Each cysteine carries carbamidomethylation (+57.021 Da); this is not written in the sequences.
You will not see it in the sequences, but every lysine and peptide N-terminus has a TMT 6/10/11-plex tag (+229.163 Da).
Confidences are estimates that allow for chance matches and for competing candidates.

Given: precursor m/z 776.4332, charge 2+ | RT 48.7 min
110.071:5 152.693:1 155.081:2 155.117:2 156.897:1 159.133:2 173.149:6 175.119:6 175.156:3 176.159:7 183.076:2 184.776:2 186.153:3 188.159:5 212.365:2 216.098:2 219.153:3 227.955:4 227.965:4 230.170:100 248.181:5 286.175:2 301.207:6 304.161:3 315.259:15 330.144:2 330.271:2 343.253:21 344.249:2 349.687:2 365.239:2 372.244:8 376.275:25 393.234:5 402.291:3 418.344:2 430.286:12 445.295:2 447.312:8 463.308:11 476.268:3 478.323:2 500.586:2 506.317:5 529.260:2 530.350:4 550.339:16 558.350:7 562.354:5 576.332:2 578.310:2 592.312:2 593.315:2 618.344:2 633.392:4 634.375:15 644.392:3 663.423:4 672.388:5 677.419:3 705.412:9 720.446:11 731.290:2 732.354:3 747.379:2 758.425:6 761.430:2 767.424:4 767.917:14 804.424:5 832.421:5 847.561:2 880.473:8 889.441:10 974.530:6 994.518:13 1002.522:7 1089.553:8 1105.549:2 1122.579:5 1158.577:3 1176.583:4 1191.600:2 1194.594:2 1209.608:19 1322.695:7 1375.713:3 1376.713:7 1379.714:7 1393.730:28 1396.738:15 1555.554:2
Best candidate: LSQNCGLSSK (almost certain)
Chemical formula: C59[13C]8H116N16[15N]2O21S | Matched intensity: 58% | Backbone bonds with an ion: 9 of 9 | From protein: Serine/threonine-protein kinase PRP4 homolog (Prp4k, X2JAG8) | Neutral mass: 1550.852 Da | Order not shown by the fragments: none
Ions assigned:
* 376.28 = y(1)
* 463.31 = y(2)
* 550.34 = y(3)
* 663.42 = y(4)
* 720.45 = y(5)
* 880.47 = y(6)
* 994.52 = y(7)
* 1122.58 = y(8)
* 1209.61 = y(9)
* 343.25 = b(1)
* 430.29 = b(2)
* 558.35 = b(3)
* 672.39 = b(4)
* 832.42 = b(5)
* 889.44 = b(6)
* 1002.52 = b(7)
* 1089.55 = b(8)
* 1176.58 = b(9)
* 445.30 = y(2)-H2O
* 1105.55 = y(8)-NH3
* 1191.60 = y(9)-H2O
* 1158.58 = b(9)-H2O
* 315.26 = a(1)
* 402.29 = a(2)
* 530.35 = a(3)
* 644.39 = a(4)
* 804.42 = a(5)
* 974.53 = a(7)
* 767.42 = prec-H2O^2
* 767.92 = prec-NH3^2
* 230.17 = intact tag

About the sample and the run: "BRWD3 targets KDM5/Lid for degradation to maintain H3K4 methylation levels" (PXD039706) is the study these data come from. The sample is from Drosophila melanogaster. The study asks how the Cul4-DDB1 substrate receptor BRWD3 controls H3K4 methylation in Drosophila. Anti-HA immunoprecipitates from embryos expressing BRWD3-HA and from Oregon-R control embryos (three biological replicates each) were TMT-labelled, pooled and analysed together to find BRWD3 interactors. Conditions of this sample: material: embryos; time: 18-24 h after egg laying; extract: anti-HA immunoprecipitation; mixed conditions: BRWD3-HA IP and Oregon-R control IP, 3 replicates each. The protease used was trypsin. Data were collected with HCD fragmentation on Orbitrap Fusion.